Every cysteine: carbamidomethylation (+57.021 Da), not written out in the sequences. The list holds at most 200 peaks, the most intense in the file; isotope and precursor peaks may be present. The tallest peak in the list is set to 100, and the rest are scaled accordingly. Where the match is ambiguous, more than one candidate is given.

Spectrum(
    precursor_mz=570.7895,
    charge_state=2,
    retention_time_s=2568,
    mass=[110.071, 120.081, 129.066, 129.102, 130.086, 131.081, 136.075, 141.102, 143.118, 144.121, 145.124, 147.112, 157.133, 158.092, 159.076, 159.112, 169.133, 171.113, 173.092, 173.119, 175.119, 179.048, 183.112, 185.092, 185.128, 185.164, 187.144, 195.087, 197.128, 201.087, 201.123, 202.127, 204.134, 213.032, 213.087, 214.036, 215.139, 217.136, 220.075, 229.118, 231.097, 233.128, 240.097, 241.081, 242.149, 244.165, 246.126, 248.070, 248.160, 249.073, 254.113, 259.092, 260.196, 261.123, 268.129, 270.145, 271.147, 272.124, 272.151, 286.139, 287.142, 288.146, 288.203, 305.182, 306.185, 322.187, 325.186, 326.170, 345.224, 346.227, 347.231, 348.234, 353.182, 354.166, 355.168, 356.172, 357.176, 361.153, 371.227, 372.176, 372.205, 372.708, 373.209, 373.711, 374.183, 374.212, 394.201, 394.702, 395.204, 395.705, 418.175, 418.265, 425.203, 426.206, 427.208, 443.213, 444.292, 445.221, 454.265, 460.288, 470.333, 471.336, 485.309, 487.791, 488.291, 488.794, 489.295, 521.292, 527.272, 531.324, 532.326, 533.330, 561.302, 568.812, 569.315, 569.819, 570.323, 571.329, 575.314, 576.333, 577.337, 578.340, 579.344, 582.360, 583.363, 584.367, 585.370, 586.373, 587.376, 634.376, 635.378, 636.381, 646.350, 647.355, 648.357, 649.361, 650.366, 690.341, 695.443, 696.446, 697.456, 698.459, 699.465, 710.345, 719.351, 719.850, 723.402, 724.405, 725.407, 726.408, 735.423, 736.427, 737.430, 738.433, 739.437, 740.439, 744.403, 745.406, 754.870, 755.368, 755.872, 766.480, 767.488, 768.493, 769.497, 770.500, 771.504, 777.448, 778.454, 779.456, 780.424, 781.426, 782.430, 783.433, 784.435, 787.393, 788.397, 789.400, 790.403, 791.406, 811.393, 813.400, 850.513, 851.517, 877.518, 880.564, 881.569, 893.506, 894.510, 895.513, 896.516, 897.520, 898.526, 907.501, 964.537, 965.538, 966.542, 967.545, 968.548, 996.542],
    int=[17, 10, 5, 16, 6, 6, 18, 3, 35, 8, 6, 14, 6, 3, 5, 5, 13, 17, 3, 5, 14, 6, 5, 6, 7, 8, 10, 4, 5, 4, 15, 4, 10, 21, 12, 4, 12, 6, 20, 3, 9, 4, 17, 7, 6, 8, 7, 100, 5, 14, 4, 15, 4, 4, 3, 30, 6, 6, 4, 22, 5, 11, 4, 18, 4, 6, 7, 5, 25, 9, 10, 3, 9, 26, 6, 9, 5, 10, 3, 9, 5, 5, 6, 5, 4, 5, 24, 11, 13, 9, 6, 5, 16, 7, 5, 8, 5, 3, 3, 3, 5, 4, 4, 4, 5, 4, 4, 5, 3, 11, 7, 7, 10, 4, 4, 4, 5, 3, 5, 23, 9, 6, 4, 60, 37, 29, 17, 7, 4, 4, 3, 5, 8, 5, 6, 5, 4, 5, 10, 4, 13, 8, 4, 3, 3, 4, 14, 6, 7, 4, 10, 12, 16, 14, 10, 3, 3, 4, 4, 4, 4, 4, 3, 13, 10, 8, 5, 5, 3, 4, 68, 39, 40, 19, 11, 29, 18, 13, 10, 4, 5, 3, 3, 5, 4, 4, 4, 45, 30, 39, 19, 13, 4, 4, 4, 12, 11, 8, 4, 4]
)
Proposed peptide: SCLGFGTLTGK 0.99
Mods: only the fixed ones | Calculated mass: 1139.5645 Da | Precursor error: -0.0 ppm | Explained intensity: 24% | Bond coverage: 9 of 10 | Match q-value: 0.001 | Protein match: Protein tas (tas, P0A9T4) | Specificity: one end was not made by the enzyme | Order taken from the database: G6-T7
Annotation: 147.11 = y1 | 204.13 = y2 | 305.18 = y3 | 418.27 = y4 | 576.33 = y6 | 723.40 = y7 | 780.42 = y8 | 893.51 = y9 | 527.27 = y10 2+ | 248.07 = b2 | 361.15 = b3 | 418.18 = b4 | 129.10 = y1-H2O | 130.09 = y1-NH3 | 220.08 = a2 | 373.21 = int GTLT | 120.08 = imm. F | 249.07 = b2 iso1 | 306.19 = y3 iso1 | 577.34 = y6 iso1 | 578.34 = y6 iso2 | 579.34 = y6 iso3 | 724.41 = y7 iso1 | 781.43 = y8 iso1 | 894.51 = y9 iso1

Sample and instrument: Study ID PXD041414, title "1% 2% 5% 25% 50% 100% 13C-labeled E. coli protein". The analysed material came from Escherichia coli. Experimental condition: material: cells; medium: M9 minimal medium with glucose; extract: TCA-acetone protein extract, FASP tryptic digest; treatment: 13C-glucose labelling; dose: 5% 13C atom abundance. enzyme=trypsin. Spectra were recorded on Orbitrap Fusion using HCD fragmentation.